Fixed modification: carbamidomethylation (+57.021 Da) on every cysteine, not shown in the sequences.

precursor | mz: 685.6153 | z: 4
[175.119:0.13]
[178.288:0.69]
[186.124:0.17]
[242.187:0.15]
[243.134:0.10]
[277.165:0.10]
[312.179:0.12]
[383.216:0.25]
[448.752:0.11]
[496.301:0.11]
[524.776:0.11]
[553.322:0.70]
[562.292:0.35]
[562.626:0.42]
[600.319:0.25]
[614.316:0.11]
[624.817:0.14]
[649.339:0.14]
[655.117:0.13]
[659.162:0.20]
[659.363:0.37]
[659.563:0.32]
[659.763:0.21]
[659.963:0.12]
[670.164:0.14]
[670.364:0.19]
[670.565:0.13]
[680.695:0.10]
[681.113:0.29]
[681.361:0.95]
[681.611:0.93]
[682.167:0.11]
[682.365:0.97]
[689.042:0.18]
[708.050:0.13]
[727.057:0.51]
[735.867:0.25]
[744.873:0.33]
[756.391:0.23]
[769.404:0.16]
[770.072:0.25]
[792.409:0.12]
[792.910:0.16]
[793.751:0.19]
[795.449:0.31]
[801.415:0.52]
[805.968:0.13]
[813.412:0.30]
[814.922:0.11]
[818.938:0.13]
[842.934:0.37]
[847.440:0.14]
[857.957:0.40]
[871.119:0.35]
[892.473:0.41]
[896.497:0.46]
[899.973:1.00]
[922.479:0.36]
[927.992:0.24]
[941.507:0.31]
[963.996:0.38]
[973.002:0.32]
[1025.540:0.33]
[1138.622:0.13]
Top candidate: KAIDDAAAGKPFDTSLLETLEGLAHR [confident, 99%]
Mods: none
Formula: C120H195N33O40
Precursor mass error: +3.0 ppm
Share of listed intensity explained: 66%
Cleavages seen: 17 of 25
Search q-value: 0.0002
Precursor neutral mass: 2738.432 Da
Ion assignments:
mz,ion
175.119,y1
186.124,GK internal
243.134,LE internal
277.165,y5^2+
312.179,y2
383.216,y3
448.752,y8^2+
496.301,y4
553.322,y5
600.319,y16^3+
614.316,b6
681.113,precursor-H2O^4+
681.361,precursor-NH3^4+
681.611,precursor-NH3^4+ 13C
682.365,y6
735.867,b15-H2O^2+
744.873,b15^2+
756.391,b8
769.404,y14-NH3^2+
792.409,b16-H2O^2+
792.910,b16-H2O^2+ 13C
795.449,y7
801.415,b16^2+
813.412,b9
842.934,y15-NH3^2+
847.440,y24^3+
857.957,b17^2+
871.119,y25^3+
896.497,y8
899.973,y16^2+
922.479,b18^2+
941.507,b10
963.996,b19-H2O^2+
973.002,b19^2+
1025.540,y9
1138.622,y10

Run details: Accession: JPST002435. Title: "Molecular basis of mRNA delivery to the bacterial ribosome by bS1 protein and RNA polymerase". The sample was obtained from Escherichia coli. Conditions of this sample: fraction: peptide SEC fraction 6. Proteolysis: trypsin. These are HCD spectra acquired on Orbitrap Fusion Lumos.